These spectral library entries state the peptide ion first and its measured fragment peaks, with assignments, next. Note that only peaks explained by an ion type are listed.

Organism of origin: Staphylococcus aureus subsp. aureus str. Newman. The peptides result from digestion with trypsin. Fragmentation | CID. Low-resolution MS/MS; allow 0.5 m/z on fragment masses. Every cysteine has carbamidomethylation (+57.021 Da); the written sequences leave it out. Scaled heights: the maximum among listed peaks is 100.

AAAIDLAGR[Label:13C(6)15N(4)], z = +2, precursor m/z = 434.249
mz: 725.53 rel_int: 50.0 ion: y(7), mz: 683.46 rel_int: 8.4 ion: b(8), mz: 654.48 rel_int: 36.4 ion: y(6), mz: 626.45 rel_int: 16.3 ion: b(7), mz: 555.45 rel_int: 12.1 ion: b(6), mz: 541.40 rel_int: 100.0 ion: y(5), mz: 527.41 rel_int: 2.6 ion: a(6), mz: 442.39 rel_int: 4.5 ion: b(5), mz: 425.05 rel_int: 60.9 ion: precursor-H2O 2+, mz: 409.28 rel_int: 2.2 ion: y(4)-NH3,
mz: 363.21 rel_int: 21.5 ion: y(7) 2+, mz: 327.22 rel_int: 28.6 ion: b(4), mz: 313.27 rel_int: 16.5 ion: y(3), mz: 242.12 rel_int: 13.1 ion: y(2), mz: 214.10 rel_int: 17.3 ion: b(3), mz: 185.08 rel_int: 12.9 ion: y(1), mz: 143.13 rel_int: 7.3 ion: b(2)
Certainty: 99%

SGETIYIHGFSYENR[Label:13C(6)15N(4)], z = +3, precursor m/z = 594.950
mz: 820.09 rel_int: 31.8 ion: y(13) 2+, mz: 755.58 rel_int: 100.0 ion: y(12) 2+, mz: 705.06 rel_int: 51.4 ion: y(11) 2+, mz: 678.40 rel_int: 11.0 ion: y(5) or b(12) 2+, mz: 648.45 rel_int: 95.7 ion: y(10) 2+, mz: 566.93 rel_int: 15.1 ion: y(9) 2+, mz: 510.32 rel_int: 15.0 ion: y(8) 2+, mz: 488.29 rel_int: 6.0 ion: b(5), mz: 470.25 rel_int: 11.7 ion: b(5)-H2O or y(11) 3+, mz: 428.23 rel_int: 3.3 ion: y(3),
mz: 375.21 rel_int: 4.5 ion: b(4), mz: 299.23 rel_int: 5.1 ion: y(2), mz: 274.14 rel_int: 5.2 ion: b(3)
Certainty: 99%

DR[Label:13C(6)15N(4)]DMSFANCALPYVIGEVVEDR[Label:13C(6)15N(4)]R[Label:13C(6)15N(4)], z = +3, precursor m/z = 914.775
mz: 1451.95 rel_int: 4.4 ion: y(12), mz: 1336.77 rel_int: 4.7 ion: y(11)-H2O, mz: 1292.64 rel_int: 10.4 ion: b(11) isotope, mz: 1291.68 rel_int: 25.5 ion: b(11), mz: 1279.49 rel_int: 10.1 ion: b(22) 2+, mz: 1231.00 rel_int: 9.9 ion: y(21) 2+, mz: 1222.17 rel_int: 7.8 ion: y(21)-H2O 2+, mz: 1178.49 rel_int: 8.8 ion: b(10), mz: 1173.83 rel_int: 20.1 ion: y(20) 2+, mz: 1139.38 rel_int: 7.3 ion: b(20) 2+,
mz: 1074.72 rel_int: 13.8 ion: b(19) 2+, mz: 991.37 rel_int: 9.8 ion: y(17) 2+, mz: 975.35 rel_int: 18.4 ion: b(17) 2+, mz: 947.48 rel_int: 4.7 ion: b(8), mz: 882.34 rel_int: 15.2 ion: b(15) 2+, mz: 876.63 rel_int: 100.0 ion: y(22) 3+, mz: 870.56 rel_int: 13.7 ion: y(22)-H2O 3+, mz: 826.10 rel_int: 4.4 ion: b(14) 2+, mz: 818.50 rel_int: 8.4 ion: y(14) 2+, mz: 726.51 rel_int: 16.9 ion: y(12) 2+,
mz: 397.12 rel_int: 4.3 ion: b(3), mz: 351.27 rel_int: 8.8 ion: y(2)
Certainty: 99%

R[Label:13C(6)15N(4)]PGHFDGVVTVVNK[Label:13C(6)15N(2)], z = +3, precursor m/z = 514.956
mz: 876.56 rel_int: 29.9 ion: b(8), mz: 823.63 rel_int: 28.3 ion: y(8), mz: 777.56 rel_int: 15.8 ion: b(7), mz: 695.21 rel_int: 9.3 ion: b(13) 2+, mz: 668.54 rel_int: 10.7 ion: y(6) isotope, mz: 667.54 rel_int: 100.0 ion: y(6), mz: 588.48 rel_int: 15.8 ion: b(11) 2+, mz: 568.46 rel_int: 72.8 ion: y(5), mz: 538.87 rel_int: 12.7 ion: b(10) 2+, mz: 488.39 rel_int: 50.5 ion: b(9) 2+,
mz: 467.38 rel_int: 23.0 ion: y(4), mz: 458.29 rel_int: 46.9 ion: b(4), mz: 438.80 rel_int: 95.7 ion: b(8) 2+, mz: 389.28 rel_int: 46.0 ion: b(7) 2+, mz: 368.33 rel_int: 17.2 ion: y(3), mz: 360.82 rel_int: 67.6 ion: b(6) 2+, mz: 334.34 rel_int: 8.4 ion: y(6) 2+
Certainty: 99%